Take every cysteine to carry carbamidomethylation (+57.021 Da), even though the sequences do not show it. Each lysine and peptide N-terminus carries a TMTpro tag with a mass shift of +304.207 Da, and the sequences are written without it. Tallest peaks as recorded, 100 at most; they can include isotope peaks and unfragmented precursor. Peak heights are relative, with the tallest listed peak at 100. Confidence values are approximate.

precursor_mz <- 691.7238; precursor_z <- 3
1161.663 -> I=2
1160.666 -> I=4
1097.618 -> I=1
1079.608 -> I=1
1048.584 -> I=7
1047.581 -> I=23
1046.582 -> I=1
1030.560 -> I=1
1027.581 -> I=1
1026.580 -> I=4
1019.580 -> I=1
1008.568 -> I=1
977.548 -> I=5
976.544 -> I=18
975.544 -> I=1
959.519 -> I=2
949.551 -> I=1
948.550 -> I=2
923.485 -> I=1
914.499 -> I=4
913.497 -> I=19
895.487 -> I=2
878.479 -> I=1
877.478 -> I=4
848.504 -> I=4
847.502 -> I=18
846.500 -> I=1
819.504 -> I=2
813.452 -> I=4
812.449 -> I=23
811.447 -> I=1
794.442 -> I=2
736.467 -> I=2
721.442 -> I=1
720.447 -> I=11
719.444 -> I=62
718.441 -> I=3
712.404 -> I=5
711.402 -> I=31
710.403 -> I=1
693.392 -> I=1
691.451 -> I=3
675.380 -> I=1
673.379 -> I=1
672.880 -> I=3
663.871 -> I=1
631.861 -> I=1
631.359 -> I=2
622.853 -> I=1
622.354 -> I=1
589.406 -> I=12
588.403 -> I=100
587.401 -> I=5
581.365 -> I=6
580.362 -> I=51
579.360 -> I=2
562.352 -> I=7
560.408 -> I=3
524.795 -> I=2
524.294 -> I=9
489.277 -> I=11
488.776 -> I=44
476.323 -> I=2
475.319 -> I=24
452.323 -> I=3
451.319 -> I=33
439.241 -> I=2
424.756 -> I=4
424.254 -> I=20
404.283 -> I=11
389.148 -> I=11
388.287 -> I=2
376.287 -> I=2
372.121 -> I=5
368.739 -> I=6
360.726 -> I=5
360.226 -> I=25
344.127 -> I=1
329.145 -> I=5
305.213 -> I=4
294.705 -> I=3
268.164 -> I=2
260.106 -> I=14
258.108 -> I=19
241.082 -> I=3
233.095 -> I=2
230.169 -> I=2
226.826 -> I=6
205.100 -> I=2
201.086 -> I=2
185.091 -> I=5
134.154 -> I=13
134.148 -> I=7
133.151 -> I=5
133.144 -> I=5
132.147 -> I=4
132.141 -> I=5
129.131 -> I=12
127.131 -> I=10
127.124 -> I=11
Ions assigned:
- 127.124: reporter ion
- 127.131: reporter ion
- 129.131: reporter ion
- 132.141: reporter ion
- 132.147: reporter ion
- 133.144: reporter ion
- 133.151: reporter ion
- 134.148: reporter ion
- 134.154: reporter ion
- 201.086: internal EA
- 205.100: internal TM-CO
- 233.095: internal TM
- 258.108: internal QE
- 260.106: internal MQ
- 305.213: whole tag
- 329.145: internal QEA
- 376.287: a1
- 389.148: internal MQE
- 404.283: b1
- 451.319: y1
- 452.323: y1 M+1
- 475.319: b2
- 476.323: b2 M+1
- 560.408: a3
- 562.352: y2-H2O
- 580.362: y2
- 581.365: y2 M+1
- 588.403: b3
- 589.406: b3 M+1
- 691.451: a4
- 693.392: y3-H2O
- 711.402: y3
- 712.404: y3 M+1
- 719.444: b4
- 720.447: b4 M+1
- 794.442: y4-H2O
- 812.449: y4
- 813.452: y4 M+1
- 819.504: a5
- 847.502: b5
- 848.504: b5 M+1
- 895.487: y5-H2O
- 913.497: y5
- 914.499: y5 M+1
- 948.550: a6
- 949.551: a6 M+1
- 959.519: b6-NH3
- 976.544: b6
- 977.548: b6 M+1
- 1008.568: y6-H2O
- 1019.580: a7
- 1026.580: y6
- 1027.581: y6 M+1
- 1030.560: b7-NH3
- 1047.581: b7
- 1048.584: b7 M+1
- 1079.608: y7-H2O
- 1097.618: y7
- 1160.666: b8
- 1161.663: b8 M+1
Matches:
1. VAIMQEALTTMEK | 0.99
Mods: only the fixed ones | Protein: Uncharacterized protein (Bd0635, Q6MQ49) | Residues: 97-109 | Organism: Bdellovibrio bacteriovorus

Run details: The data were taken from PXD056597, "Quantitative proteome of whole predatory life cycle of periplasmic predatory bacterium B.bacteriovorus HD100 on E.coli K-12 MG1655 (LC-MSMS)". Origin (species): Bdellovibrio bacteriovorus HD100. The sample: strain: HD100 and K-12 MG1655; material: cell pellet; genotype: wild type; medium: Ca/HEPES buffer. Digested with trypsin. The peptides were measured on Orbitrap Fusion Lumos.